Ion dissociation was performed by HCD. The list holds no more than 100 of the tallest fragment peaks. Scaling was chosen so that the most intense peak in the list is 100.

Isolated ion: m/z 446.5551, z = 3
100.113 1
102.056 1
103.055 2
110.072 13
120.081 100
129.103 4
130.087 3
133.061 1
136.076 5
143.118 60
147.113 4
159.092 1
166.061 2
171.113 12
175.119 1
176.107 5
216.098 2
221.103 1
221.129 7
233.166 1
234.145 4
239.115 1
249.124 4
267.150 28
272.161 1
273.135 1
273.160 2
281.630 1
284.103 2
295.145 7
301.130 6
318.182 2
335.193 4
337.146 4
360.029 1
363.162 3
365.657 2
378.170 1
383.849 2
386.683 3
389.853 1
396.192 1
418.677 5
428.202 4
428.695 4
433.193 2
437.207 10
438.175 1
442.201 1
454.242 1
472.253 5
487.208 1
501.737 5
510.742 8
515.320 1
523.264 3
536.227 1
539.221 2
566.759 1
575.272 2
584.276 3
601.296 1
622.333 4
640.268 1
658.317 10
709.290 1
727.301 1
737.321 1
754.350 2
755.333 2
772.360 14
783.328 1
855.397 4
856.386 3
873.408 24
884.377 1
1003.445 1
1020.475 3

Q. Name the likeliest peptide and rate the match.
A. GLFFTNGEHTSK [confident]

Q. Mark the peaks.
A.
imm(E): 102.056
imm(H): 110.072
imm(F): 120.081
y1-H2O+: 129.103
y1-NH3+: 130.087
a2+: 143.118
y1+: 147.113
b2+: 171.113
internal TN: 216.098
internal HT-H2O: 221.103
internal FT-CO: 221.129
y2+: 234.145
internal HT: 239.115
internal FT: 249.124
internal FF-CO: 267.150
internal FF: 295.145
b3+: 318.182
y3+: 335.193
y7-NH3++: 378.170
y7++: 386.683
y10+++: 389.853
internal FFT: 396.192
y8-H2O++: 428.202
y8-NH3++: 428.695
y8++: 437.207
internal NGEH: 438.175
y4-H2O+: 454.242
y4+: 472.253
y9-H2O++: 501.737
y9++: 510.742
y10-H2O++: 575.272
y10++: 584.276
y5+: 601.296
y6+: 658.317
y7-H2O+: 754.350
y7-NH3+: 755.333
y7+: 772.360
y8-H2O+: 855.397
y8-NH3+: 856.386
y8+: 873.408
y9+: 1020.475